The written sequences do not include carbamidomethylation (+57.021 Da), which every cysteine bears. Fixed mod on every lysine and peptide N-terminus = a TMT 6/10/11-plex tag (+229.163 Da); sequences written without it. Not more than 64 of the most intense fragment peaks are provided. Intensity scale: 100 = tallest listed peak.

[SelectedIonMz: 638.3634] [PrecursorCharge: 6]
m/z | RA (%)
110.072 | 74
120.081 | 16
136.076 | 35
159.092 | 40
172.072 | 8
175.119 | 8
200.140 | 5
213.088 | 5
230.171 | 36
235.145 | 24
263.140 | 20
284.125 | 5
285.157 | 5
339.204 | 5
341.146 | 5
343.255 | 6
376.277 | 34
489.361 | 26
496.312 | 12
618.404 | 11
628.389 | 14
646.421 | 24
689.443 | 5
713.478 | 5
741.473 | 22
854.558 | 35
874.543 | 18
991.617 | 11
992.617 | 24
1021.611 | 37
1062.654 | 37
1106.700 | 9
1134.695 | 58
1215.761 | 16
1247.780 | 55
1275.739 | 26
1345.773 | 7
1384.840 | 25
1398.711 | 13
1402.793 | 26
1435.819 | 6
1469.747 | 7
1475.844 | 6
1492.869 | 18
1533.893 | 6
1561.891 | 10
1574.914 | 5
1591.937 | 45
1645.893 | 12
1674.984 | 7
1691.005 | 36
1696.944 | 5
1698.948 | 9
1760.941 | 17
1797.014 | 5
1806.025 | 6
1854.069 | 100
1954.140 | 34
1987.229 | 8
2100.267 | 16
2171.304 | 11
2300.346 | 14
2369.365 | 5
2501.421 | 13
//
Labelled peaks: {"y1": 175.12, "y3": 646.42, "y6": 1215.76, "y8": 1492.87, "y9": 1591.94, "y10": 1691.01, "y11": 1854.07, "b1": 343.26, "b4": 628.39, "b5": 741.47, "b6": 854.56, "b7": 991.62, "b7²⁺": 496.31, "b8": 1062.65, "b11": 1345.77, "b12": 1402.79, "b14": 1645.89, "y8-NH3": 1475.84, "y9-NH3": 1574.91, "a5": 713.48, "internal-GN": 172.07, "internal-PD": 213.09, "internal-VY-CO": 235.15, "internal-VY": 263.14, "internal-APD": 284.13, "internal-GNL": 285.16, "internal-PDAG": 341.15, "immonium H": 110.07, "immonium Y": 136.08, "immonium W": 159.09, "whole tag": 230.17}
Call: LVEGILHAPDAGWGNLVYVVNYPKDNKR (confidence 99%)
Molecular formula: C168[13C]12H281N42[15N]3O46 | Theoretical neutral mass: 3824.1346 Da | Intensity explained: 56% | Backbone bonds with an ion: 16 of 27 | Organism: Homo sapiens | Measured neutral mass: 3824.137 Da | Order not fixed by the main ion series: V2-G4, P9-A11, W13-G14, N15-V17, N21-Y22, P23-D25, N26-K27

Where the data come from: Organism(s): Homo sapiens. Proteins were digested with trypsin. What were the spectra measured on? Q Exactive HF-X. Where isotope peaks gave a fragment's charge, it was converted to its singly charged m/z.